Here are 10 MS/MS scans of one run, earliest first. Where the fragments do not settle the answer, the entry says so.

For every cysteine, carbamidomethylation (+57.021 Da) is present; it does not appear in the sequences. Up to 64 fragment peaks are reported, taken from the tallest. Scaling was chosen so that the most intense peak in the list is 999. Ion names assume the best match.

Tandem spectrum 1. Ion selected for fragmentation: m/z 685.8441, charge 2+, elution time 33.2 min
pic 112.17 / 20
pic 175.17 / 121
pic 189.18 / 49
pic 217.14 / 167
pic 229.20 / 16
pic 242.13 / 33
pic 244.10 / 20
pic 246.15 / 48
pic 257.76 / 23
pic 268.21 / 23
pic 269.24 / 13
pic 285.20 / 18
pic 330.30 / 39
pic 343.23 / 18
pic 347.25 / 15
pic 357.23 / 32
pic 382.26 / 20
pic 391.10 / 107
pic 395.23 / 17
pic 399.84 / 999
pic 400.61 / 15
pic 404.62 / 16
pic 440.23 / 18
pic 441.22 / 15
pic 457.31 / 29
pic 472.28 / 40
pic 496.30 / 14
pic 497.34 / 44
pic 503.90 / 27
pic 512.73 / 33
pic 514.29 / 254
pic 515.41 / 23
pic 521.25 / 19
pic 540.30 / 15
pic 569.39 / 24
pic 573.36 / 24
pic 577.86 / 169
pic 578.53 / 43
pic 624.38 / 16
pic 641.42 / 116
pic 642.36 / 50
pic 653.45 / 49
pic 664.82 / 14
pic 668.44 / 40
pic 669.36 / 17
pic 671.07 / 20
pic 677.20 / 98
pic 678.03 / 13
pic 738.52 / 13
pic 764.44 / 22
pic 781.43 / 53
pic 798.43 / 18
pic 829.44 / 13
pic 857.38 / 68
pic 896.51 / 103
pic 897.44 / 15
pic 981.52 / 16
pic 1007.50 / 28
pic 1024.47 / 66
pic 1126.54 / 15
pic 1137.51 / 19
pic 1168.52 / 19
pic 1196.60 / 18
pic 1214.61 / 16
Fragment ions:
175.17,y1
246.15,y2
514.29,y5
399.84,y7 2+
457.31,y8 2+
577.86,y10 2+
217.14,b2
330.30,b3
573.36,b5
857.38,b7
1196.60,b11
653.45,y6-NH3
781.43,y7-NH3
896.51,y8-NH3
1024.47,y9-NH3
189.18,a2
677.20,parent-H2O 2+
515.41,y5 M+1
897.44,y8-NH3 M+1
Best match: SEIQDQRPGNAR [confident, 99%]

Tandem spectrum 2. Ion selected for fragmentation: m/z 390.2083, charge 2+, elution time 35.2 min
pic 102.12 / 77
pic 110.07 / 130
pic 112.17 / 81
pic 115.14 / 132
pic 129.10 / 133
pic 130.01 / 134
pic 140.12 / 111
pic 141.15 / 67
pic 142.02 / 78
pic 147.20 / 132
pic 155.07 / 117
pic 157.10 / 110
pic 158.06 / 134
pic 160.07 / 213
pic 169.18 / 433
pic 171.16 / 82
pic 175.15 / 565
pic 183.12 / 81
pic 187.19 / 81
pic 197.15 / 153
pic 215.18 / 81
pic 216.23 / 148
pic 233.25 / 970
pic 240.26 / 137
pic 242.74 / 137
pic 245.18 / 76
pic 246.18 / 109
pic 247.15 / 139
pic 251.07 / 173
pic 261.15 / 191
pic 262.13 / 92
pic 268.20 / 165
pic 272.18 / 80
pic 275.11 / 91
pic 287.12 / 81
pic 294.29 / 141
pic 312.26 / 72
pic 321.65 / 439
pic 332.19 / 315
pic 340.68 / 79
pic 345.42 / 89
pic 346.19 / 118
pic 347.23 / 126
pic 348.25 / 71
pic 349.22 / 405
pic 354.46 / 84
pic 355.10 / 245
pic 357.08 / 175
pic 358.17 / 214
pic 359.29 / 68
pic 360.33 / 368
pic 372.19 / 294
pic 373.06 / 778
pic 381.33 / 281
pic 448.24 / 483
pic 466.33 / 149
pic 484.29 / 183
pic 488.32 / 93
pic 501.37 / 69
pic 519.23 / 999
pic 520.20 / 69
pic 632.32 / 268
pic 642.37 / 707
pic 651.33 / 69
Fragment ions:
175.15,y1
262.13,y2
349.22,y3
448.24,y4
519.23,y5
632.32,y6
261.15,b2
332.19,b3
157.10,y1-H2O
158.06,y1-NH3
245.18,y2-NH3
501.37,y5-H2O
233.25,a2
381.33,parent-H2O 2+
520.20,y5 M+1
Best match: M[+15.9949]LAVSSR [confident, 99%]

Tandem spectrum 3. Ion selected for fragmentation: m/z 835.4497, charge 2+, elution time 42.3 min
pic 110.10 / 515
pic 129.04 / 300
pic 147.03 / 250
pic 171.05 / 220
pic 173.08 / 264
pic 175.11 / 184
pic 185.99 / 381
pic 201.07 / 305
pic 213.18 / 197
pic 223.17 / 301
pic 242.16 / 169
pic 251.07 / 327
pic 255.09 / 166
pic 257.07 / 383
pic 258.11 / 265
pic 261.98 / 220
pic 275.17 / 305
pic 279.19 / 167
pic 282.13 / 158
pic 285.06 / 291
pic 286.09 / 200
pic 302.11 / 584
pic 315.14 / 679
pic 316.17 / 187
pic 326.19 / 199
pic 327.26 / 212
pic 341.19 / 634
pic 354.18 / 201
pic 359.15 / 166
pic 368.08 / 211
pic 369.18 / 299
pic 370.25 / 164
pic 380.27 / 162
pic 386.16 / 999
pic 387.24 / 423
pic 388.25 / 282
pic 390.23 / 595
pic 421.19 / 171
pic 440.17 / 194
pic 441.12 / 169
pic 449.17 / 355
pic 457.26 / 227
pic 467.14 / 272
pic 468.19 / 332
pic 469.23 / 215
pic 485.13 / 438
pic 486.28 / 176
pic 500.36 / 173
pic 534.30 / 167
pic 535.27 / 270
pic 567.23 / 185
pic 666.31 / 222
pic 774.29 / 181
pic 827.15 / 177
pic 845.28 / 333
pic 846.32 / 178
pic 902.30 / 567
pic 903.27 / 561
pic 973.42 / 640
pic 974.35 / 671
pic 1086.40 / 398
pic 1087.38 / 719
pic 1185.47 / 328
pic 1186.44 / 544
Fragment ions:
147.03,y1
390.23,y3
845.28,y7
902.30,y8
973.42,y9
1086.40,y10
1185.47,y11
201.07,b2
315.14,b3
386.16,b4
485.13,b5
129.04,y1-H2O
285.06,y2-H2O
368.08,b4-H2O
369.18,b4-NH3
467.14,b5-H2O
468.19,b5-NH3
567.23,b6-NH3
173.08,a2
457.26,a5
486.28,b5 M+1
846.32,y7 M+1
Best match: SLNAVVIAGPENDSRK [confident, 99%]

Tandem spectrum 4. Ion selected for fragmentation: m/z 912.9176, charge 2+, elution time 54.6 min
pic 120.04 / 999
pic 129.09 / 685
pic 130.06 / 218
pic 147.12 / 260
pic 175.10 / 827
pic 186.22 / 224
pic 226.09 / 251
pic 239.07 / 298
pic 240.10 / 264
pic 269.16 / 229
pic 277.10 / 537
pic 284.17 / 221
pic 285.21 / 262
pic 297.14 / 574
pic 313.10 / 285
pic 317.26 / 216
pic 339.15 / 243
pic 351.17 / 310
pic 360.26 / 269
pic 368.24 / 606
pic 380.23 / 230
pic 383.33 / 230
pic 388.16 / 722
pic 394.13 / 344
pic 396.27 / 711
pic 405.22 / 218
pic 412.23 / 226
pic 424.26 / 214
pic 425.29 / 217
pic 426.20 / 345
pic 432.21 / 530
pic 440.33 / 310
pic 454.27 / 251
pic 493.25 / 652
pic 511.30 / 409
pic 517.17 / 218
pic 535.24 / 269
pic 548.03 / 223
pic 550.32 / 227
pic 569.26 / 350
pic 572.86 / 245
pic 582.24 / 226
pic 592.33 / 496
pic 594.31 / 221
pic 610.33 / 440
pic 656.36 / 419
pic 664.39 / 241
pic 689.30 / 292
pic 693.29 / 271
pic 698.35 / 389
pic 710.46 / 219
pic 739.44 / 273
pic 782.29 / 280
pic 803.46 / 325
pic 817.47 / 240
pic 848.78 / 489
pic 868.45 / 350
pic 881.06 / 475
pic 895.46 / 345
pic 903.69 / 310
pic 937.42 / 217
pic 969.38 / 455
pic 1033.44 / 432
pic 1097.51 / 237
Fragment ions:
175.10,y1
432.21,y4
569.26,y5
656.36,y6
803.46,y7
1033.44,y9
388.16,b3
535.24,b4
664.39,b5
710.46,y12-H2O 2+
360.26,a3
517.17,b4-H2O or y9 2+
903.69,parent-H2O 2+
120.04,imm(F)
Best match: [-17.0265]-QYLFEQTEM[+15.9949]SHGTVR [confident, 99%]

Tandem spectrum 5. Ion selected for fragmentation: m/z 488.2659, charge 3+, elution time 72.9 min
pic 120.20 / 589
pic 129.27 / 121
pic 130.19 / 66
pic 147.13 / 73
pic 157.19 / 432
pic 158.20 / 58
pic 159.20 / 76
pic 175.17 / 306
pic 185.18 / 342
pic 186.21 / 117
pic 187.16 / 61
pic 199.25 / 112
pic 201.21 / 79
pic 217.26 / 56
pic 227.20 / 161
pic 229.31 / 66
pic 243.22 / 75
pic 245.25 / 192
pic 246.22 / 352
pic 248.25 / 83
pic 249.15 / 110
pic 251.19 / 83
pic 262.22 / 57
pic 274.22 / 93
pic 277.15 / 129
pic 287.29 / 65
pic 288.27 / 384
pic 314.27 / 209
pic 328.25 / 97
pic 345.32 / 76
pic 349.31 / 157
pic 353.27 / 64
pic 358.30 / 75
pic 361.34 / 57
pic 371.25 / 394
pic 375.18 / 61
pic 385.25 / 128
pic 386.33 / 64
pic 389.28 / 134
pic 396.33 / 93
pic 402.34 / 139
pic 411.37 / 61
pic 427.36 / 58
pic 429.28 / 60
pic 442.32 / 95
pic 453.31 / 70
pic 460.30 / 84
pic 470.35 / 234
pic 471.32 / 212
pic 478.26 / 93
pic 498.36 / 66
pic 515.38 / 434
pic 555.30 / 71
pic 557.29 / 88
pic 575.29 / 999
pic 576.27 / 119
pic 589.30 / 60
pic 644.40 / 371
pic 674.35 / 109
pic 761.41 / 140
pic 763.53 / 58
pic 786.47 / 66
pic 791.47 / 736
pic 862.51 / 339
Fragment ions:
147.13,y1
248.25,y2
349.31,y3
175.17,y3 2+
478.26,y4
575.29,y5
288.27,y5 2+
674.35,y6
761.41,y7
185.18,b2
314.27,b3
427.36,b4
498.36,b5
555.30,b6
460.30,y4-H2O
557.29,y5-H2O
157.19,a2
470.35,a5
120.20,imm(F)
576.27,y5 M+1
Best match: IAELAGFSVPETTK [confident, 99%]

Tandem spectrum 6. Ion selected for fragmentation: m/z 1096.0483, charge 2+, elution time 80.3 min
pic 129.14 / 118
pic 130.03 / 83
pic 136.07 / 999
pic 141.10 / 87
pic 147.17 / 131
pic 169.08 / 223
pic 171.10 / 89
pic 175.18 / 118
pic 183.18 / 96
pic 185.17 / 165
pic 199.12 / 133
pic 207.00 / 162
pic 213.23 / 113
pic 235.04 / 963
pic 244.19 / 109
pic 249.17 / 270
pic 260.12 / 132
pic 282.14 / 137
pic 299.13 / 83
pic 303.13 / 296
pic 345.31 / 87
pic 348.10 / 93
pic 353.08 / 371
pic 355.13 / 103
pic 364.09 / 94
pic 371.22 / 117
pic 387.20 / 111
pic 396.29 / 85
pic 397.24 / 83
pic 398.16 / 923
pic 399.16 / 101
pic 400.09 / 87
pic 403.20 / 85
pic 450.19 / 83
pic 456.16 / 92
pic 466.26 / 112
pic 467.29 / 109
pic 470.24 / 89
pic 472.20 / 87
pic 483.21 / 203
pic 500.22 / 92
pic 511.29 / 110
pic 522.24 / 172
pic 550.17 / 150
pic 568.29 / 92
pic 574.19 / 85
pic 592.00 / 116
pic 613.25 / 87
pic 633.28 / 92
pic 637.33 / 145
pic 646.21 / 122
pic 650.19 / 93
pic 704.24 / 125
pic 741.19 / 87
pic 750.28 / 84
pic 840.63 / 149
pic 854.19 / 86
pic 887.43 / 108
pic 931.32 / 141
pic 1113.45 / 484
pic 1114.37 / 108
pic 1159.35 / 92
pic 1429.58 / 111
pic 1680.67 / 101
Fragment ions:
147.17,y1
260.12,y2
522.24,y4
637.33,y5
750.28,y6
887.43,y7
1113.45,y9
1680.67,y15
235.04,b2
398.16,b3
511.29,b4
129.14,y1-H2O
207.00,a2
483.21,a4
399.16,b3 M+1
1114.37,y9 M+1
Best match: YAYIPALNATPEHIDMMLK [confident, 99%]

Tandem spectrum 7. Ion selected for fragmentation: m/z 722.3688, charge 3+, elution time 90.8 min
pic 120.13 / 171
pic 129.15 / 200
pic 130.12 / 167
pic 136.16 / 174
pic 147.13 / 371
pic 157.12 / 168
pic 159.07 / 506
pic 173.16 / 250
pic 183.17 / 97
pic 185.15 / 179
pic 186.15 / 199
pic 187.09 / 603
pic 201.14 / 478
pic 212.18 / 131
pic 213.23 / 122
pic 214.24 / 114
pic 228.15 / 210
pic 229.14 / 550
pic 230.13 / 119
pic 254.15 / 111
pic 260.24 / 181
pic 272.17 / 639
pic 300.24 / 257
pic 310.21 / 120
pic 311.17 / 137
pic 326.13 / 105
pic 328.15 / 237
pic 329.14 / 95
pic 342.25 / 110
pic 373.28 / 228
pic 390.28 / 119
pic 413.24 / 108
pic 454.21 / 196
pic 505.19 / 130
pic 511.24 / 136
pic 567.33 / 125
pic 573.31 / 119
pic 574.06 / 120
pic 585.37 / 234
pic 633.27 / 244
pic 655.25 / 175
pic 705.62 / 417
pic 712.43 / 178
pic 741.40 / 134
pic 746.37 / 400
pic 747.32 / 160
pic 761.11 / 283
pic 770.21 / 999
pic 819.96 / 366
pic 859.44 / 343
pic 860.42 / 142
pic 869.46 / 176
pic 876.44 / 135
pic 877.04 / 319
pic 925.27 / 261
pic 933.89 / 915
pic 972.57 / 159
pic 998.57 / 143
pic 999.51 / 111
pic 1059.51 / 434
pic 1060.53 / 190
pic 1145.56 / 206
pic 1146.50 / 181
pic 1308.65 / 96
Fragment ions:
147.13,y1
260.24,y2
373.28,y3
585.37,y5
741.40,y6
869.46,y7
998.57,y8
1145.56,y9
573.31,y9 2+
1308.65,y10
705.62,y11 2+
770.21,y12 2+
876.44,y14 2+
933.89,y15 2+
187.09,b2
300.24,b3
129.15,y1-H2O
567.33,y5-H2O
159.07,a2
272.17,a3
120.13,imm(F)
136.16,imm(Y)
999.51,y8 M+1
1146.50,y9 M+1
Best match: DAINNVETYFEQRPDLLK [confident, 99%]

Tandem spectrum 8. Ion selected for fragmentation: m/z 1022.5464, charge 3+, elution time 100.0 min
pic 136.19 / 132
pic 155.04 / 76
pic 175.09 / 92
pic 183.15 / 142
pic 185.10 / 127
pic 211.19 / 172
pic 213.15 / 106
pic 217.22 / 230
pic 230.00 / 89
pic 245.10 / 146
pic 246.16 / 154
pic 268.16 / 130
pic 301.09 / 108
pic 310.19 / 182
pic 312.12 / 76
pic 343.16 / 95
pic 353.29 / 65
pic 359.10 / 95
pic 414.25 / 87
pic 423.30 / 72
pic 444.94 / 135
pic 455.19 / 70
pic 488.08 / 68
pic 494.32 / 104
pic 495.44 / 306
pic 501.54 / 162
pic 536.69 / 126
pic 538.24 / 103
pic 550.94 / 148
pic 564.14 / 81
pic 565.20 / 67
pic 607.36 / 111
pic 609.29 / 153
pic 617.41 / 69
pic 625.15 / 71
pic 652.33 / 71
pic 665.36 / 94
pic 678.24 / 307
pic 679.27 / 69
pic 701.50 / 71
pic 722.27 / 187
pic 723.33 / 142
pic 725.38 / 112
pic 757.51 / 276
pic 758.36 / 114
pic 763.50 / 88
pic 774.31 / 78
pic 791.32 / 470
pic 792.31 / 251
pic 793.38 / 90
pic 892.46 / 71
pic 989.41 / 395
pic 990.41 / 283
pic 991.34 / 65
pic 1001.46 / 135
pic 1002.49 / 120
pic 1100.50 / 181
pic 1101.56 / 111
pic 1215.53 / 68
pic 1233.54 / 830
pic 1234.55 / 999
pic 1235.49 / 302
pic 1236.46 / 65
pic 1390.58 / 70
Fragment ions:
175.09,y1
246.16,y2
609.29,y5
722.27,y6
892.46,y8
989.41,y9
495.44,y9 2+
1233.54,y11
617.41,y11 2+
185.10,b2
564.14,b5
678.24,b6
791.32,b7
444.94,b8 2+
1001.46,b9
501.54,b9 2+
1100.50,b10
550.94,b10 2+
607.36,b11 2+
757.51,b14 2+
1215.53,y11-H2O
774.31,b7-NH3
679.27,b6 M+1
792.31,b7 M+1
990.41,y9 M+1
1101.56,b10 M+1
Best match: LANQHNIPLVIDNAYGVPFPGIIFSEAR [fairly confident, 90%]

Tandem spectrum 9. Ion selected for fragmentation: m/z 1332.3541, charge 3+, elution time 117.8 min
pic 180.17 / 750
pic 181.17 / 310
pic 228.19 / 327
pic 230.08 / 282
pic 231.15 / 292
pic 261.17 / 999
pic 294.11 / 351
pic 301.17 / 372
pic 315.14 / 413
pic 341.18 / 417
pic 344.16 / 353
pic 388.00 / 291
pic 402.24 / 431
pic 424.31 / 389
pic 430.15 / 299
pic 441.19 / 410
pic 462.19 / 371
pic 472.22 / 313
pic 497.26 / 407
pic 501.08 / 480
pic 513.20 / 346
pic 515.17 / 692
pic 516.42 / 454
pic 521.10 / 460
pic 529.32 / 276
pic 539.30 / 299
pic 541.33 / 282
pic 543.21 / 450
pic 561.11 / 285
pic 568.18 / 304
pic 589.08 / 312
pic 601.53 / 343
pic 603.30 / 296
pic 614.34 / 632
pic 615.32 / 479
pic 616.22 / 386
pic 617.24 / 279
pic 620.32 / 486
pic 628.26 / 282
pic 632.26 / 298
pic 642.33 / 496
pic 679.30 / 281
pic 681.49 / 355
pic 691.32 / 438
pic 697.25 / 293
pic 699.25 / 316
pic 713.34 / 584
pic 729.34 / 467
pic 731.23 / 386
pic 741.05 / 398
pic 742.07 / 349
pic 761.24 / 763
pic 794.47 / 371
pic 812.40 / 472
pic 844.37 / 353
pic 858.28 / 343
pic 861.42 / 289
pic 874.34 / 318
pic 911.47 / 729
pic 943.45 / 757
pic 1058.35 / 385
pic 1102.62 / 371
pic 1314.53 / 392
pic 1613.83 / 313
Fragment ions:
388.00,y3
731.23,y6
844.37,y7
943.45,y8
1058.35,y9
261.17,b2
561.11,b5
632.26,b6
761.24,b7
874.34,b8
Best match: LM[+15.9949]TQAAEIGAVIM[+15.9949]PPVPAFYHLPQTLDDVINQTVNR [fairly confident, 90%]

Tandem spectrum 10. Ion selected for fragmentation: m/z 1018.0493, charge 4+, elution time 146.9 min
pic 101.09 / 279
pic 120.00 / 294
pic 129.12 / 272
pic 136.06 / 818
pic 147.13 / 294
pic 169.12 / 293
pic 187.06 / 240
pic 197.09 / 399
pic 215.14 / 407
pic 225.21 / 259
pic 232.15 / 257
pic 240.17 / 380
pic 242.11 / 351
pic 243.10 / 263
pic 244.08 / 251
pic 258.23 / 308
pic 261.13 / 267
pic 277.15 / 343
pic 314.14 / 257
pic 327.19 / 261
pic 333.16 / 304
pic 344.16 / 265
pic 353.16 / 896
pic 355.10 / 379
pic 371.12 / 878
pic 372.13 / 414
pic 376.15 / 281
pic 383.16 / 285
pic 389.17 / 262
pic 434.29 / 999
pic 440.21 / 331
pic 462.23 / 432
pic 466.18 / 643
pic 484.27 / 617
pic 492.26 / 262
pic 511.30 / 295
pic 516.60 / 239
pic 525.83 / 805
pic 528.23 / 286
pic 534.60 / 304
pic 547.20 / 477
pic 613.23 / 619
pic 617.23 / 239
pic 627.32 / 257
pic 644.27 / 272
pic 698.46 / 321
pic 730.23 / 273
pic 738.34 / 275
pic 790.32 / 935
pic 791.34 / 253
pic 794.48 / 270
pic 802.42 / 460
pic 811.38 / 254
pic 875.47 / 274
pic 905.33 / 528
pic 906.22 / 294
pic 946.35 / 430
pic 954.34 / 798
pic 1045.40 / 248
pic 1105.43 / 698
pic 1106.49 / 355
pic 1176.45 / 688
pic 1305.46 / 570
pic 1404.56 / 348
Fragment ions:
147.13,y1
462.23,y3
875.47,y8
946.35,y9
802.42,y15 2+
344.16,b3
528.23,b5
698.46,b7
811.38,b8
327.19,b3-NH3
511.30,b5-NH3
794.48,b8-NH3
101.09,a1
129.12,y1-H2O or b2 2+
120.00,imm(F)
Best match: QQSLAGLLGVTLAPVFTTAQTVVIGTPEQMAASAAALWEK [tentative, 60%]

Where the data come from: The biological source of the sample is Salmonella phage SPN3US. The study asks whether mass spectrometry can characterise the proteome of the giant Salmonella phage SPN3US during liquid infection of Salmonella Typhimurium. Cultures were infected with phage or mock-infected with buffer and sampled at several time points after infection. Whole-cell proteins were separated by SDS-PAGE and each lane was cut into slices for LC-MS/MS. The digesting enzyme was trypsin. The experiment used Orbitrap Fusion Lumos as its mass spectrometer. Fragment tolerance: 0.5 m/z.